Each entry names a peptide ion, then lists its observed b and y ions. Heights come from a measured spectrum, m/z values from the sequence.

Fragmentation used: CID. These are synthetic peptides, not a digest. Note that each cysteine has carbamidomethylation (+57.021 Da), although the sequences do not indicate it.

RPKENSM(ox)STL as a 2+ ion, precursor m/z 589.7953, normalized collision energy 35
233.150 9 y2
254.161 100 b2
382.256 18 b3
430.208 9 b7 2+
473.724 45 b8 2+
511.299 36 b4
524.248 64 b9 2+
554.249 18 y5
625.342 18 b5
859.409 36 b7
925.430 55 y8

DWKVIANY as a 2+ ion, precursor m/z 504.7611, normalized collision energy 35
182.081 45 y1
296.124 32 y2
302.114 37 b2
321.684 1 b5 2+
354.208 1 y6 2+
357.203 4 b6 2+
367.161 73 y3
414.224 34 b7 2+
430.208 11 b3
447.248 8 y7 2+
480.245 17 y4
529.277 16 b4
579.314 18 y5
642.361 100 b5
707.409 70 y6
713.398 48 b6
827.441 68 b7
893.488 2 y7

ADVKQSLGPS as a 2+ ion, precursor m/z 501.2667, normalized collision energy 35
187.071 8 b2
203.103 49 y2
260.124 59 y3
286.140 11 b3
373.208 18 y4
400.219 3 b8 2+
408.235 40 y8 2+
414.235 9 b4
448.745 40 b9 2+
460.240 16 y5
465.748 7 y9 2+
542.293 10 b5
588.299 20 y6
629.325 20 b6
716.394 48 y7
742.409 100 b7
799.431 65 b8
815.462 21 y8

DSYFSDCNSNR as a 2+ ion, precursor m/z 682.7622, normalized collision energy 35
289.162 4 y2
366.130 21 b3
376.194 9 y3
490.237 11 y4
500.201 12 y8 2+
513.198 22 b4
581.733 62 y9 2+
600.230 10 b5
625.249 4 y10 2+
650.267 19 y5
715.257 6 b6
765.294 35 y6
852.326 100 y7
875.288 5 b7
989.331 4 b8
999.395 57 y8
1076.363 3 b9
1162.458 3 y9
1190.406 2 b10

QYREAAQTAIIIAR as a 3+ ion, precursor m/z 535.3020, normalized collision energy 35
246.156 9 y2
293.208 6 y5 2+
359.240 31 y3
360.177 6 b6 2+
379.250 9 y7 2+
424.206 23 b7 2+
443.279 6 y8 2+
448.230 6 b3
472.324 63 y4
474.730 26 b8 2+
478.798 6 y9 2+
510.249 100 b9 2+
514.317 11 y10 2+
566.791 51 b10 2+
585.408 83 y5
623.333 29 b11 2+
648.310 6 b5
656.445 29 y6
679.875 11 b12 2+
715.394 6 b13 2+
719.347 6 b6
757.493 20 y7
847.406 6 b7
1019.490 3 b9

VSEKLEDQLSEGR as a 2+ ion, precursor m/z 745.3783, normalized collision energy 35
232.140 6 y2
316.150 2 b3
345.182 2 y6 2+
361.183 3 y3
444.245 8 b4
448.215 16 y4
557.329 19 b5
561.299 11 y5
587.807 28 y10 2+
652.328 17 y11 2+
658.322 1 b12 2+
686.372 15 b6
689.358 100 y6
695.844 22 y12 2+
801.399 73 b7
804.385 33 y7
929.457 4 b8
933.427 65 y8
1042.542 8 b9
1046.511 60 y9
1129.573 3 b10
1174.606 5 y10
1258.616 8 b11
1303.649 2 y11

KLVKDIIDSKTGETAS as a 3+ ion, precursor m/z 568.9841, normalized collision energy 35
177.087 2 y2
242.186 2 b2
341.255 9 b3
349.234 6 b6 2+
405.776 10 b7 2+
407.177 2 y4
448.204 1 y9 2+
463.289 18 b8 2+
464.199 2 y5
469.350 3 b4
504.746 3 y10 2+
506.806 3 b9 2+
561.288 4 y11 2+
570.853 2 b10 2+
584.377 2 b5
621.377 5 b11 2+
649.888 6 b12 2+
682.849 3 y13 2+
693.341 7 y7
697.461 7 b6
714.409 21 b13 2+
732.383 16 y14 2+
764.933 37 b14 2+
780.373 29 y8
788.925 56 y15 2+
800.451 100 b15 2+
810.545 5 b7
895.400 22 y9
925.572 6 b8
1008.484 3 y10
1012.604 3 b9